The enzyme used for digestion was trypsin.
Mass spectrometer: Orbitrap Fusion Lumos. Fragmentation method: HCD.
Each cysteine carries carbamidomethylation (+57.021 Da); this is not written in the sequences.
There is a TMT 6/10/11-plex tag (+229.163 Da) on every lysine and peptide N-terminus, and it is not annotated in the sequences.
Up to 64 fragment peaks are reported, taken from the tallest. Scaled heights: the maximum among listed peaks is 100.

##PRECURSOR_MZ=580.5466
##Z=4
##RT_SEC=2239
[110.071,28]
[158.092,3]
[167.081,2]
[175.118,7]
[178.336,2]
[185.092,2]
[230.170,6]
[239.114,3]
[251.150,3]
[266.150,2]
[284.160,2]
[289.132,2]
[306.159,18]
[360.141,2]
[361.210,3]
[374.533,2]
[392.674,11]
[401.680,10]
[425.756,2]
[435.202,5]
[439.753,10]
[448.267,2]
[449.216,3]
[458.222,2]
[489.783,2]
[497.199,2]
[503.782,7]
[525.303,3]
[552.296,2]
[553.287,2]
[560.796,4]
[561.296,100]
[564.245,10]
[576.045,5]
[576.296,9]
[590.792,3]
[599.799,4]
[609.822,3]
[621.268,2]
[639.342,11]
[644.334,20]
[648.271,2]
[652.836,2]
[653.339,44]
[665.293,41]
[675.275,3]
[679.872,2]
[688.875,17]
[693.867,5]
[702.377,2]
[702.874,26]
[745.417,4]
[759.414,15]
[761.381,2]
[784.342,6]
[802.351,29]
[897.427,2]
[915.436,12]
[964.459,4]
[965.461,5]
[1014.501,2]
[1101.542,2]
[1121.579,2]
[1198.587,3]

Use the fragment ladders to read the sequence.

Charge 4+ and m/z 580.5466 put the neutral mass of the precursor at 2318.157 Da.

Reading from the C-terminal end, the y series starts at water plus a proton (19.018):
y1 175.118: +156.100 = R
y2 306.159: +131.041 = M
y3 435.202: +129.043 = E
y4 564.245: +129.043 = E
y5 665.293: +101.048 = T
y6 802.351: +137.058 = H
y7 915.436: +113.085 = L/I
y8 1014.501: +99.065 = V
y9 1101.542: +87.041 = S
y10 1198.587: +97.045 = P
Delta mass, final y ion to intact peptide (MH+): 1120.58 = an unresolved gap

Reading the b ions from the N-terminus, with a proton (1.007) as the start:
b1 361.210: +360.203 = M with the terminal +229.16
b(n) 1121.579: +760.369 = an unresolved gap

What the steps support is M<760.369>PSVLHTEEMR; they leave the rest open. Leu and Ile weigh the same, so both are written L.

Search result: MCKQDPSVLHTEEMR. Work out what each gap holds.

760.369 Da is C(cam)K(tmt)QD, whose residues add up to 760.374.
The whole peptide comes to 2318.159 Da, against 2318.157 measured.

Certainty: very strong, 99%
Annotated peaks:
110.071  Imm-H
158.092  y(1)-17
167.081  internal-PS-18
175.118  y(1)
185.092  internal-PS
230.170  tag ion
239.114  internal-HT
251.150  internal-LH
266.150  internal-PSV-18
284.160  internal-PSV
289.132  y(2)-17
306.159  y(2)
360.141  internal-TEE
361.210  b(1)
392.674  y(6)-18^2+
401.680  y(6)^2+
435.202  y(3)
439.753  b(3)^2+
449.216  y(7)-18^2+
458.222  y(7)^2+
497.199  internal-HTEE
503.782  b(4)^2+
552.296  b(10)^3+
561.296  b(5)^2+
564.245  y(4)
576.045  p-18^4+
576.296  p-17^4+
590.792  y(10)-18^2+
599.799  y(10)^2+
609.822  b(6)^2+
644.334  b(7)-18^2+
648.271  y(5)-17
653.339  b(7)^2+
665.293  y(5)
693.867  b(8)-18^2+
702.874  b(8)^2+
759.414  b(9)^2+
761.381  internal-CKQD
784.342  y(6)-18
802.351  y(6)
897.427  y(7)-18
915.436  y(7)
1014.501  y(8)
1101.542  y(9)
1121.579  b(5)
1198.587  y(10)